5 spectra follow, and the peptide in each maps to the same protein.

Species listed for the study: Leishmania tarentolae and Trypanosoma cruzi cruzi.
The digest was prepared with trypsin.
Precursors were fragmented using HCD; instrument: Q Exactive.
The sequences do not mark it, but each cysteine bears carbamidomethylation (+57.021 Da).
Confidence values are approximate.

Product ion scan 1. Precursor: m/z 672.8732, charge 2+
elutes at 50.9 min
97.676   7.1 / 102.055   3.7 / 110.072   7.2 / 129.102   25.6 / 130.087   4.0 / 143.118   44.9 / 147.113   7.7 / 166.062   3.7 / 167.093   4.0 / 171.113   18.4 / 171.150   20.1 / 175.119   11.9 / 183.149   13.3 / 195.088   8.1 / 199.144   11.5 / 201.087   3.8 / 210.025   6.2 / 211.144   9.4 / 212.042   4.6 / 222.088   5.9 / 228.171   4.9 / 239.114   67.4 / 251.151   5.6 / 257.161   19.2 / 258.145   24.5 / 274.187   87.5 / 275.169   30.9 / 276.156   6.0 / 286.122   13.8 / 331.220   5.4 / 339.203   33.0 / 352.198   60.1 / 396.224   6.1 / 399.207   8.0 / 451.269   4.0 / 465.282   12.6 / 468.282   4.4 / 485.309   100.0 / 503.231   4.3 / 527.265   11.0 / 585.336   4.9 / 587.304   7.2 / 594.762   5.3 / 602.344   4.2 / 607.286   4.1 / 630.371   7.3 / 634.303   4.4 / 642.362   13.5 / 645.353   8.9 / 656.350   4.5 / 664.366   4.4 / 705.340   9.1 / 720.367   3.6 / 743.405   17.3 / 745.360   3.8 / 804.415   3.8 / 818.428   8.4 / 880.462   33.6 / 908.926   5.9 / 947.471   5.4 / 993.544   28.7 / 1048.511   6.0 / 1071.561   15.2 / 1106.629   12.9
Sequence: THIIHTGPVDVR (confidence 99%)
Ions assigned: 110.072 -> imm H, 175.119 -> y1, 239.114 -> b2, 251.151 -> internal HI, 257.161 -> y2-NH3, 274.187 -> y2, 352.198 -> b3, 465.282 -> b4, 585.336 -> y5, 602.344 -> b5, 642.362 -> y6, 664.366 -> prec-NH3²⁺, 743.405 -> y7, 880.462 -> y8, 993.544 -> y9, 1071.561 -> b10, 1106.629 -> y10

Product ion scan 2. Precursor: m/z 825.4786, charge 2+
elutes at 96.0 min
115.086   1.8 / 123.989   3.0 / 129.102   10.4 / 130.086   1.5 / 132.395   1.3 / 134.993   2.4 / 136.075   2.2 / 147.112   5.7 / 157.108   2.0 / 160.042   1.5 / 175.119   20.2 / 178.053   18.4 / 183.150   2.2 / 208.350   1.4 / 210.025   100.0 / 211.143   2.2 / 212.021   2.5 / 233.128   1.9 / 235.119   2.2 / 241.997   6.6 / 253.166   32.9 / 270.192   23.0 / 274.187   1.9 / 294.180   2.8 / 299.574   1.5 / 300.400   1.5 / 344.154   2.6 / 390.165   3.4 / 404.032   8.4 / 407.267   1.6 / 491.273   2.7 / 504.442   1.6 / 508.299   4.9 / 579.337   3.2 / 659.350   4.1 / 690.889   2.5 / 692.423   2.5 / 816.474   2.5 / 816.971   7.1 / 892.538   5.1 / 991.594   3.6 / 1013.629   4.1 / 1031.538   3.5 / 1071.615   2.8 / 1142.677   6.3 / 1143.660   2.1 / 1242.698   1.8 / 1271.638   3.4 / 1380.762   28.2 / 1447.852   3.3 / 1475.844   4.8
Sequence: LRPYEVSLLAPHVR (confidence 99%)
Ions assigned: 136.075 -> imm Y, 157.108 -> y1-H2O, 175.119 -> y1, 235.119 -> internal PH, 253.166 -> b2-NH3, 270.192 -> b2, 274.187 -> y2, 390.165 -> internal PYE, 491.273 -> y4-NH3, 508.299 -> y4, 579.337 -> y5, 659.350 -> b5, 690.889 -> y12²⁺, 692.423 -> y6, 816.474 -> prec-H2O²⁺, 816.971 -> prec-NH3²⁺, 892.538 -> y8, 991.594 -> y9, 1071.615 -> b9, 1380.762 -> y12, 1447.852 -> a13, 1475.844 -> b13

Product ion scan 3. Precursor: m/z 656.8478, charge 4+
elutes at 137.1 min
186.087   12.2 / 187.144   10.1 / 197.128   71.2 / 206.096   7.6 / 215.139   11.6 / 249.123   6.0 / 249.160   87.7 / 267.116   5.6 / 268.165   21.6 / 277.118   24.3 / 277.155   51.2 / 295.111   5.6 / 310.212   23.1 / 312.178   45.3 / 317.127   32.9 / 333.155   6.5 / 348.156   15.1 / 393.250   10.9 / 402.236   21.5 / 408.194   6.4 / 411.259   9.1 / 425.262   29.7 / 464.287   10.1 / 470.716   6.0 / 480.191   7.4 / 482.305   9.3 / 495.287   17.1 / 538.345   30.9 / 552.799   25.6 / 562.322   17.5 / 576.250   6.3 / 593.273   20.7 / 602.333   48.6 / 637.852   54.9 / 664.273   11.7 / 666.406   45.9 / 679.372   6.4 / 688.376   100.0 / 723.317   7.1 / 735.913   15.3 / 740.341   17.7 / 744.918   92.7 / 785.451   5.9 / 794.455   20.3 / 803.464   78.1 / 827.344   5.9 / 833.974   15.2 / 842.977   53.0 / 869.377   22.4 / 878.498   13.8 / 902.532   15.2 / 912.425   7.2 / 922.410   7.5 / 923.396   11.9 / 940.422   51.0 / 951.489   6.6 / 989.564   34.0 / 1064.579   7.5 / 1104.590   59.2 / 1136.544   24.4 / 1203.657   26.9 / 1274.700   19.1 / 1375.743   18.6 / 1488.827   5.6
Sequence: LYMGQFEAPVLTAVDSVHQLIHR (confidence 99%)
Ions assigned: 186.087 -> internal GQ, 187.144 -> internal LT-CO, 197.128 -> internal PV, 215.139 -> internal LT, 249.123 -> internal FE-CO, 249.160 -> a2, 267.116 -> internal YM-CO, 268.165 -> internal APV, 277.118 -> internal FE, 277.155 -> b2, 295.111 -> internal YM, 310.212 -> internal PVL, 312.178 -> y2, 317.127 -> internal MGQ, 333.155 -> internal GQF, 348.156 -> internal FEA, 402.236 -> y6²⁺, 408.194 -> b3, 411.259 -> internal PVLT, 425.262 -> y3, 480.191 -> internal YMGQ, 495.287 -> y8²⁺, 538.345 -> y4, 552.799 -> y9²⁺, 562.322 -> y15³⁺, 576.250 -> b5-NH3, 593.273 -> b5, 602.333 -> y10²⁺, 637.852 -> y11²⁺, 666.406 -> y5, 679.372 -> y12-H2O²⁺, 688.376 -> y12²⁺, 723.317 -> b6-NH3, 735.913 -> y13-H2O²⁺, 740.341 -> b6, 744.918 -> y13²⁺, 785.451 -> y14-H2O²⁺, 794.455 -> y14²⁺, 803.464 -> y6, 833.974 -> y15-H2O²⁺, 842.977 -> y15²⁺, 878.498 -> y16²⁺, 902.532 -> y7, 912.425 -> a8, 922.410 -> b8-H2O, 923.396 -> b8-NH3, 940.422 -> b8, 989.564 -> y8, 1104.590 -> y9, 1136.544 -> b10, 1203.657 -> y10, 1274.700 -> y11, 1375.743 -> y12, 1488.827 -> y13

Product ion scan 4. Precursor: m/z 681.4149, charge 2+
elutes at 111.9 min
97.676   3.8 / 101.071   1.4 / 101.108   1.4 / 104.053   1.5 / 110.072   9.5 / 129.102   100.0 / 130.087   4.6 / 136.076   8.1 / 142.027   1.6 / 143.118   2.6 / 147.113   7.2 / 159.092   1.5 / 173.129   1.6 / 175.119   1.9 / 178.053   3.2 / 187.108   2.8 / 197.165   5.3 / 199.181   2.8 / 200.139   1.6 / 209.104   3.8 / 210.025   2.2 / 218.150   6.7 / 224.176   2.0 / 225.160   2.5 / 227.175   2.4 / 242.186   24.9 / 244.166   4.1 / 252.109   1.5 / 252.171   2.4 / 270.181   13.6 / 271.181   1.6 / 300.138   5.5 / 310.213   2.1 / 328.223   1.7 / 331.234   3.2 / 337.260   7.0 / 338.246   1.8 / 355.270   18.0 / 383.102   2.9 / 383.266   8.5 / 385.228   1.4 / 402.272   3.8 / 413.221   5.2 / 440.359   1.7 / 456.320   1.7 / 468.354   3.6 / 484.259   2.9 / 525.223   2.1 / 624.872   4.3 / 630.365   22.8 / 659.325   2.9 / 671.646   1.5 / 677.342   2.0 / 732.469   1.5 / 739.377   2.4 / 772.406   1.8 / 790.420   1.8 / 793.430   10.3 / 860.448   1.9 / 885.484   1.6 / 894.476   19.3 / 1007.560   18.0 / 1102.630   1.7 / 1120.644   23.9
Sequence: LKLLTYPMALAK (confidence 99%)
Ions assigned: 101.108 -> imm K, 104.053 -> imm M, 129.102 -> y1-H2O, 130.087 -> y1-NH3, 136.076 -> imm Y, 147.113 -> y1, 199.181 -> internal LL-CO, 200.139 -> y2-H2O, 218.150 -> y2, 224.176 -> b2-H2O, 225.160 -> b2-NH3, 227.175 -> internal LL, 242.186 -> b2, 300.138 -> internal PMA, 310.213 -> internal LLT-H2O, 328.223 -> internal LLT, 331.234 -> y3, 337.260 -> b3-H2O, 338.246 -> b3-NH3, 355.270 -> b3, 402.272 -> y4, 413.221 -> internal PMAL, 440.359 -> a4, 456.320 -> internal KLLT, 468.354 -> b4, 484.259 -> internal PMALA, 624.872 -> y11²⁺, 630.365 -> y6, 732.469 -> b6, 793.430 -> y7, 894.476 -> y8, 1007.560 -> y9, 1102.630 -> y10-H2O, 1120.644 -> y10

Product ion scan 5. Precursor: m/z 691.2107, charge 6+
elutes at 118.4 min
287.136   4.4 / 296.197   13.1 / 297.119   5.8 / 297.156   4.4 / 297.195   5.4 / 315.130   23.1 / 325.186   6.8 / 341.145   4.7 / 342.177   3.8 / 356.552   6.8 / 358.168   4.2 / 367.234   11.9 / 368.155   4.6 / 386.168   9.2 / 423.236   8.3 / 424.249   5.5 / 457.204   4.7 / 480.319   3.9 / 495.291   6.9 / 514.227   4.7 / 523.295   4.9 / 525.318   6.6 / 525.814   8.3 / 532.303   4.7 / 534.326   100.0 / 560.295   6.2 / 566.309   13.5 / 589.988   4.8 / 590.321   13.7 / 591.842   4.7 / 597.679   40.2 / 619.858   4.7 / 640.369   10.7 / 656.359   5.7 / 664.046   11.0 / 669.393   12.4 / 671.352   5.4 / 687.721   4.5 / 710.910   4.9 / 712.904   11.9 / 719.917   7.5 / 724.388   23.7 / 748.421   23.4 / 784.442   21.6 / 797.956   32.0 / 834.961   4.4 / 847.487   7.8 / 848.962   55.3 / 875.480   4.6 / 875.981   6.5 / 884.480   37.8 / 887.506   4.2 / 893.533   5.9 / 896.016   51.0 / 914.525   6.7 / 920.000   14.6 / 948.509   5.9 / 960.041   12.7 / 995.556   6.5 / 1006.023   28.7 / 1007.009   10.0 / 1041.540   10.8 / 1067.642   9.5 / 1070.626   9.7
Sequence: TALHHQLLRPAVTEEAAGDAAAGAPVVALEDPRLQELRR (confidence 99%)
Ions assigned: 296.197 -> internal PVV, 297.156 -> internal AGAP, 315.130 -> internal AAGD, 325.186 -> internal GAPV, 356.552 -> y8³⁺, 367.234 -> internal APVV, 423.236 -> b4, 480.319 -> internal PVVAL, 523.295 -> b14³⁺, 525.318 -> y8-H2O²⁺, 525.814 -> y8-NH3²⁺, 532.303 -> y13³⁺, 534.326 -> y8²⁺, 560.295 -> b5, 566.309 -> b15³⁺, 589.988 -> b16³⁺, 591.842 -> y9²⁺, 597.679 -> y15³⁺, 619.858 -> b11²⁺, 640.369 -> y17³⁺, 656.359 -> y10²⁺, 664.046 -> y18³⁺, 669.393 -> b12²⁺, 687.721 -> y19³⁺, 710.910 -> b13-H2O²⁺, 712.904 -> y11²⁺, 719.917 -> b13²⁺, 748.421 -> y12²⁺, 784.442 -> b14²⁺, 797.956 -> y13²⁺, 847.487 -> y14²⁺, 848.962 -> b15²⁺, 875.480 -> b16-H2O²⁺, 875.981 -> b16-H2O²⁺ M+1, 884.480 -> b16²⁺, 887.506 -> y15-NH3²⁺, 896.016 -> y15²⁺, 914.525 -> b8, 920.000 -> b17²⁺, 948.509 -> b18²⁺, 960.041 -> y17²⁺, 995.556 -> y18²⁺, 1006.023 -> b19²⁺, 1041.540 -> b20²⁺, 1067.642 -> y8, 1070.626 -> b9

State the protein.
Uncharacterized protein (LtaPh_1503300, A0A640KHI2, Leishmania tarentolae).

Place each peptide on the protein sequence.
LKLLTYPMALAK (25-36), THIIHTGPVDVR (273-284), LRPYEVSLLAPHVR (358-371), LYMGQFEAPVLTAVDSVHQLIHR (396-418), TALHHQLLRPAVTEEAAGDAAAGAPVVALEDPRLQELRR (419-457).

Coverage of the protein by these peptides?
100 of the 799 residues, or 13%.